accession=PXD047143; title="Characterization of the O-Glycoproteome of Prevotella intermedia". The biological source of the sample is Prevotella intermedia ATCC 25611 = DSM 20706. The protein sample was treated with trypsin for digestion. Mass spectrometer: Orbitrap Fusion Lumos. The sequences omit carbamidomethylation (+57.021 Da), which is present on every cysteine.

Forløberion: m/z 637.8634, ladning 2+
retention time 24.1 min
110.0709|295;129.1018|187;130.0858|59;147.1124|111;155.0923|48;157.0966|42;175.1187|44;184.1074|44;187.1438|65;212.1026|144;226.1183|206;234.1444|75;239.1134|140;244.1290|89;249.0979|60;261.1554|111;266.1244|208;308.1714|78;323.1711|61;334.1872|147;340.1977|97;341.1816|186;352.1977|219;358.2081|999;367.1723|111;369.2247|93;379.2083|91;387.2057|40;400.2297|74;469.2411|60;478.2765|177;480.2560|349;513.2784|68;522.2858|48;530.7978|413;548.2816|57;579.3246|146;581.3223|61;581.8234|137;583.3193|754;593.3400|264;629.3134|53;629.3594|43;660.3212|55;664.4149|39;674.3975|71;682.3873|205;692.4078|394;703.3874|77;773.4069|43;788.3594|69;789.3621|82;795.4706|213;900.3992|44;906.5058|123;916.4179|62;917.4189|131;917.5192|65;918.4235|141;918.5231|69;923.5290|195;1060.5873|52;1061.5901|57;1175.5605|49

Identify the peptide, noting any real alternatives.
ITHQLVPQPNK
Confidence in the match: 0.99

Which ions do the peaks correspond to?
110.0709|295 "immonium H";129.1018|187 "y1-H2O";130.0858|59 "y1-NH3";147.1124|111 "y1";155.0923|48 "n/a";157.0966|42 "n/a";175.1187|44 "n/a";184.1074|44 "int. PN-CO";187.1438|65 "a2";212.1026|144 "int. PN";226.1183|206 "int. PQ";234.1444|75 "n/a";239.1134|140 "int. TH";244.1290|89 "y2-NH3";249.0979|60 "n/a";261.1554|111 "y2";266.1244|208 "int. HQ";308.1714|78 "n/a";323.1711|61 "int. PQP";334.1872|147 "b3-H2O";340.1977|97 "y3-H2O";341.1816|186 "y3-NH3";352.1977|219 "b3";358.2081|999 "y3";367.1723|111 "int. THQ";369.2247|93 "n/a";379.2083|91 "int. HQL";387.2057|40 "n/a";400.2297|74 "n/a";469.2411|60 "y4-NH3";478.2765|177 "int. HQLV";480.2560|349 "b4";513.2784|68 "n/a";522.2858|48 "y9-NH3++";530.7978|413 "y9++";548.2816|57 "n/a";579.3246|146 "n/a";581.3223|61 "y10++";581.8234|137 "n/a";583.3193|754 "y5";593.3400|264 "b5";629.3134|53 "n/a";629.3594|43 "n/a";660.3212|55 "n/a";664.4149|39 "a6";674.3975|71 "b6-H2O";682.3873|205 "y6";692.4078|394 "b6";703.3874|77 "n/a";773.4069|43 "n/a";788.3594|69 "n/a";789.3621|82 "n/a";795.4706|213 "y7";900.3992|44 "n/a";906.5058|123 "y8-NH3";916.4179|62 "n/a";917.4189|131 "n/a";917.5192|65 "b8";918.4235|141 "n/a";918.5231|69 "b8 M+1";923.5290|195 "y8";1060.5873|52 "y9";1061.5901|57 "y9 M+1";1175.5605|49 "n/a"

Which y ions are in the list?
y1, y2, y3, y5, y6, y7, y8, y9 and y10.

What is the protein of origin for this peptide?
Bacterial surface antigen (D15) domain-containing protein (PI172_2307, A0AAD1BMG0), residues 153 to 163; it is shared, with other genes numbering 12.

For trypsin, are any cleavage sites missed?
Zero.